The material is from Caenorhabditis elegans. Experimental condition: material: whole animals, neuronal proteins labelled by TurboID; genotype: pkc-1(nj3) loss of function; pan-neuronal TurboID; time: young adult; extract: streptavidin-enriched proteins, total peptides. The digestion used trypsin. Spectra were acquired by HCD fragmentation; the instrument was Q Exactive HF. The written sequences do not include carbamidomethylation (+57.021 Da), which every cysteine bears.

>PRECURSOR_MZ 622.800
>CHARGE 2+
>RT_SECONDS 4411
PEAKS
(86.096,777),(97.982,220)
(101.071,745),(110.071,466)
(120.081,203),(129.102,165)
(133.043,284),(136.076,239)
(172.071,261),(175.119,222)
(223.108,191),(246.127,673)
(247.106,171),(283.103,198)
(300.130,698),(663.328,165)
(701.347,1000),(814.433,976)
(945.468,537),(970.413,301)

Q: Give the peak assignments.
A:
175.12 y1 +R
701.35 y6
814.43 y7 +L
945.47 y8 +M
172.07 b2 +GN
300.13 b3 +Q
283.10 b3-NH3
86.10 imm L/I
101.07 imm Q
110.07 imm H
120.08 imm F

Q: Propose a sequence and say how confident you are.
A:
1. GNQMLGNAHFR: almost certain

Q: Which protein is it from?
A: Large ribosomal subunit protein eL13 (rpl-13, P91128), residues 5 to 15.

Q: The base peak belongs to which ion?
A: m/z 701.347 represents y6, namely the last 6 residues (GNAHFR), charge 1+.

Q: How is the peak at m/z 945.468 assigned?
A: The peak at m/z 945.468 is the ion y8, which here means the last 8 residues (MLGNAHFR), charge 1+.